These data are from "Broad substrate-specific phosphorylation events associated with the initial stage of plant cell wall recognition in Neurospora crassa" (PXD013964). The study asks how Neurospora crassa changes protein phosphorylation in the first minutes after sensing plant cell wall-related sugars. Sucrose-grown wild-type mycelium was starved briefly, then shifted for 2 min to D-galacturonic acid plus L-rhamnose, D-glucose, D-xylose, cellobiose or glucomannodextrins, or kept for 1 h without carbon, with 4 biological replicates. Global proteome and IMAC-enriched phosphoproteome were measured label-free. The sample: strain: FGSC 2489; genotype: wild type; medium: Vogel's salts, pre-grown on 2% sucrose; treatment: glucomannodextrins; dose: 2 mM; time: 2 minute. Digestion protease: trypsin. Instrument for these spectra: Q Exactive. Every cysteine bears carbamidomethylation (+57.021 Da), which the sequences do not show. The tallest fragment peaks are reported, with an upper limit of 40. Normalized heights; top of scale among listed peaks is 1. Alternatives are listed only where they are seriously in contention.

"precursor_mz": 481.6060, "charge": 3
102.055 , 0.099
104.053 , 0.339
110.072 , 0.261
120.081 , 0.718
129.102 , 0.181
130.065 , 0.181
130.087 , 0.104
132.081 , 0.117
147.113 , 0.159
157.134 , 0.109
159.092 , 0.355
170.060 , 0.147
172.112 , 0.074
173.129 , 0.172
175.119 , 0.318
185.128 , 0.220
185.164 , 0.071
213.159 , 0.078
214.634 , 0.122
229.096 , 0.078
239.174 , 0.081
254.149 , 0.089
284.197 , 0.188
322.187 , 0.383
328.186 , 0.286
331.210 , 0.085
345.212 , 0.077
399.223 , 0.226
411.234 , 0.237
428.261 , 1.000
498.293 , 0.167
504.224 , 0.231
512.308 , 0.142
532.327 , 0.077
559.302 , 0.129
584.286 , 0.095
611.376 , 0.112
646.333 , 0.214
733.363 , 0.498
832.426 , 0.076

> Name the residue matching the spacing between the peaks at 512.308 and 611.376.
Spacing 99.068 -> valine (V), residue mass 99.068.

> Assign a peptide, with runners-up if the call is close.
#1 LAVIDVVSSMPGVR [99%]

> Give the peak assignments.
175.119 -> y_1, 331.210 -> y_3, 428.261 -> y_4, 214.634 -> y_4²⁺, 559.302 -> y_5, 646.333 -> y_6, 733.363 -> y_7, 832.426 -> y_8, 185.128 -> b_2, 284.197 -> b_3, 512.308 -> b_5, 611.376 -> b_6, 411.234 -> y_4-NH3, 157.134 -> a_2, 185.164 -> int VI-CO, 213.159 -> int VI, 254.149 -> int PGV, 328.186 -> int VID, 399.223 -> int AVID, 104.053 -> imm M

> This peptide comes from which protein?
Hercynylcysteine sulfoxide lyase (egt-2, A7UX13), residues 188 to 201.